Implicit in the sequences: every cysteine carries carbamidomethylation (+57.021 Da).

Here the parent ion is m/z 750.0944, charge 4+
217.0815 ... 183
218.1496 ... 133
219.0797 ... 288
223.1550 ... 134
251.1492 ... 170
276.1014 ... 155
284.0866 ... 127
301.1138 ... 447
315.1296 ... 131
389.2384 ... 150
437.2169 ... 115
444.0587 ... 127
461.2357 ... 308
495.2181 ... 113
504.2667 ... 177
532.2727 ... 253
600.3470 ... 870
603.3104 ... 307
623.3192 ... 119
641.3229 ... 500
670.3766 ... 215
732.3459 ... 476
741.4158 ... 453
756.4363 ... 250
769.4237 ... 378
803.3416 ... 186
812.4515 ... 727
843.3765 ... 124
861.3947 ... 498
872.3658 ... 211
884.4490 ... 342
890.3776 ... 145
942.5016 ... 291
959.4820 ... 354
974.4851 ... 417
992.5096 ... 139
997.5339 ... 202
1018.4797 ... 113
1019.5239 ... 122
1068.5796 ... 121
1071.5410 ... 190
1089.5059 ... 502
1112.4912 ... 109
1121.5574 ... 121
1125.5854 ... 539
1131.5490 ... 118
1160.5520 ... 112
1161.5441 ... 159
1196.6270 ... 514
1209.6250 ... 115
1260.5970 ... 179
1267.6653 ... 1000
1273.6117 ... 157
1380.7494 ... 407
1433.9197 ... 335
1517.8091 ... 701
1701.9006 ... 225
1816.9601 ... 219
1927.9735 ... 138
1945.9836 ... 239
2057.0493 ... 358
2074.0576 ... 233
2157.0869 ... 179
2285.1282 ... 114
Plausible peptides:
- NADMSEEM[+15.9949]QEDAIHIAAGAIDKHDLEK (prob. 65%)
- NADM[+15.9949]SEEMQEDAIHIAAGAIDKHDLEK (prob. 35%)
The doubt is over which residue is modified.
From protein: Dynein light chain (DLC, Q94758); Location: 10-36; Protein's organism: Schistosoma mansoni; Measured neutral mass: 2996.348 Da
Fragment assignments, assuming the first: y3 at 389.2384, y4 at 504.2667, y5 at 641.3229, y6 at 769.4237, y7 at 884.4490, y8 at 997.5339, y9 at 1068.5796, y10 at 1125.5854, y11 at 1196.6270, y12 at 1267.6653, y13 at 1380.7494, y14 at 1517.8091, y17 at 1816.9601, y18 at 1945.9836, y19 at 2074.0576, b3 at 301.1138, y5-18 at 623.3192, y18-18 at 1927.9735, y19-17 at 2057.0493, y20-64 at 2157.0869, b3-17 at 284.0866, internal SE at 217.0815, internal MS at 219.0797, internal IH-28 at 223.1550, internal IH at 251.1492, internal M[+15.9949]Q at 276.1014, internal DAIH at 437.2169, internal HDLE at 495.2181
Looks chimeric with: KLEADLAAM[+15.9949]QADLEEAANEAK (3+), giving y2 at 218.1496, y4 at 461.2357, y5 at 532.2727, y6 at 603.3104, b6 at 670.3766, b7 at 741.4158, b8 at 812.4515, y8 at 861.3947, b9 at 959.4820, y9 at 974.4851, y10 at 1089.5059, b12 at 1273.6117

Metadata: Taxonomy: Schistosoma mansoni. Recorded for this sample: material: male head; time: adult, 45 days after mouse infection; sex: male. Proteins were proteolysed with trypsin.